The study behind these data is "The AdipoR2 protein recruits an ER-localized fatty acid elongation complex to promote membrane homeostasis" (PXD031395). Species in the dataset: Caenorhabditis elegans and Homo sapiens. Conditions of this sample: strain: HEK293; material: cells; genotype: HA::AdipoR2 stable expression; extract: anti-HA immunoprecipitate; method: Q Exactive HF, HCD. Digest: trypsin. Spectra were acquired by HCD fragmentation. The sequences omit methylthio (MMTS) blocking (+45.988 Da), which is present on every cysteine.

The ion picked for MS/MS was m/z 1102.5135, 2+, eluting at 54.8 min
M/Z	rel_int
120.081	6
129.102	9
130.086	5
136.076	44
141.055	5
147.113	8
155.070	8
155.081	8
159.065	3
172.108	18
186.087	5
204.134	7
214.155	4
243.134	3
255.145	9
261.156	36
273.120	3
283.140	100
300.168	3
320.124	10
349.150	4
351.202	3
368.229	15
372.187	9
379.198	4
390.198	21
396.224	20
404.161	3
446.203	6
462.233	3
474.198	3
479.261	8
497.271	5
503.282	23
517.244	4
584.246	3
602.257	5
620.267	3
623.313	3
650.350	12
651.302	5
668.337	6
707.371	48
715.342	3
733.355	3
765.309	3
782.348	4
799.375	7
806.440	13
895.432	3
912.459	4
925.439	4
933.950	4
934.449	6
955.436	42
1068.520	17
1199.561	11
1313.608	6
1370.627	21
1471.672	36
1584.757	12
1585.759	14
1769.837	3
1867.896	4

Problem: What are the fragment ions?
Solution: [(147.113, "y1 +K"), (204.134, "y2 +G"), (261.156, "y3 +G"), (390.198, "y4 +E"), (503.282, "y5 +L"), (650.350, "y6 +F"), (707.371, "y7 +G"), (806.440, "y8 +V"), (955.436, "y9 +C"), (1068.520, "y10 +I"), (1199.561, "y11 +M"), (1313.608, "y12 +N"), (1370.627, "y13 +G"), (1471.672, "y14 +T"), (1584.757, "y15 +I"), (1769.837, "y17 +GQ"), (933.950, "y18++ +P"), (620.267, "b6"), (733.355, "b7 +I"), (129.102, "y1-H2O"), (130.086, "y1-NH3"), (372.187, "y4-H2O"), (925.439, "y18-NH3++"), (320.124, "b3-H2O"), (474.198, "b5-H2O"), (602.257, "b6-H2O"), (715.342, "b7-H2O"), (155.081, "int PG"), (186.087, "int GQ"), (243.134, "int LE"), (273.120, "int TGN"), (283.140, "int PGQ"), (396.224, "int PGQI"), (404.161, "int TGNM"), (446.203, "int YPGQ"), (497.271, "int PGQIT"), (120.081, "imm(F)"), (136.076, "imm(Y)"), (934.449, "y18++ isotope"), (1585.759, "y15 isotope")]

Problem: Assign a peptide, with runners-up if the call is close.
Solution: SSYPGQITGNMICVGFLEGGK - 99%

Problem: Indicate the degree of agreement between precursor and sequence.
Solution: Theoretical m/z 1102.5129; mass error +0.6 ppm.

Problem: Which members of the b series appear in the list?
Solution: b6 and b7.

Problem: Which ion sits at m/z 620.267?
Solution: That peak, m/z 620.267, is b6: the first 6 residues (SSYPGQ), charge 1+.

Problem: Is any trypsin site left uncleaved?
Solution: Missed sites: 0.